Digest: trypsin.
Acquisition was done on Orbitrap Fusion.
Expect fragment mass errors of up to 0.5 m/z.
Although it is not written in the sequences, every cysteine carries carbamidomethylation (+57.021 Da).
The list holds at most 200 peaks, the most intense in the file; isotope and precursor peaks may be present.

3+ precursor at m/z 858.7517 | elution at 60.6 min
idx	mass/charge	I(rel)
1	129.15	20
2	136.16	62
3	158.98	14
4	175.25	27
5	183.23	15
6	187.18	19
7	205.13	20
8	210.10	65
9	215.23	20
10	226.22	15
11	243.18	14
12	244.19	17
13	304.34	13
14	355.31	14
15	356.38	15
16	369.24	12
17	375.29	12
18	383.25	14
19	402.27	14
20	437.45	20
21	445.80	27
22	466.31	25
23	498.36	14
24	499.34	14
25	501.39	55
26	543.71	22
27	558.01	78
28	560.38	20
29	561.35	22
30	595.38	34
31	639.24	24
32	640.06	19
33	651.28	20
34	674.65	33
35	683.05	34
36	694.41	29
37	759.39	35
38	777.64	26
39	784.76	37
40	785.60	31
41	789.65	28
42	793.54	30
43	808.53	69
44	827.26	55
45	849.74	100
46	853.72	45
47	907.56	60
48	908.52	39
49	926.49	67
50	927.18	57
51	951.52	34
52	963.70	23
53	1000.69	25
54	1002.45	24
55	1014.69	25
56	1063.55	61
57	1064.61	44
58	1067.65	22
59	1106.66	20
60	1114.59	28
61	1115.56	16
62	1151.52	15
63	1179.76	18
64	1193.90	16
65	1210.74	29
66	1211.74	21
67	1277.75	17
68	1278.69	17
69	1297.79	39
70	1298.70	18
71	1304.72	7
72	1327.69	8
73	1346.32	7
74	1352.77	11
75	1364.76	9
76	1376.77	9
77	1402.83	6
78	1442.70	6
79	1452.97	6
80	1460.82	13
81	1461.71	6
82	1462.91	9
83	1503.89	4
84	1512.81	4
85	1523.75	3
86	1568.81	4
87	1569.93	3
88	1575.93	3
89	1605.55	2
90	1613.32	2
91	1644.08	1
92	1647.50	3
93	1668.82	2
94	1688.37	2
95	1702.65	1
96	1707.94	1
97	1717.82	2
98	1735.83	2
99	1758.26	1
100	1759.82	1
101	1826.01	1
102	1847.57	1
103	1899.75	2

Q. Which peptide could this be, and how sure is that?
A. M(ox)ARPGTENQLYSFGVVNVEYQR
Estimated confidence: secure

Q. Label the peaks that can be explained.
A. 136.16: Imm-Y; 175.25: y1; 375.29: b3; 437.45: b8^2; 466.31: y3; 501.39: b9^2 or a5; 558.01: b10^2; 595.38: y4; 639.24: b11^2; 683.05: b12^2; 694.41: y5; 759.39: b7; 784.76: b14^2; 808.53: y6; 907.56: y7; 1014.69: y17-H2O^2; 1063.55: y9; 1064.61: y9 iso1; 1114.59: b10; 1115.56: b10 iso1; 1210.74: y10; 1211.74: y10 iso1; 1277.75: b11; 1278.69: b11 iso1; 1297.79: y11; 1298.70: y11 iso1; 1364.76: b12; 1442.70: y12-H2O; 1460.82: y12; 1461.71: y12 iso1; 1568.81: b14; 1569.93: b14 iso1

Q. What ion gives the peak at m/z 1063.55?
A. For m/z 1063.55, the assignment is y9: the last 9 residues (GVVNVEYQR), charge 1+.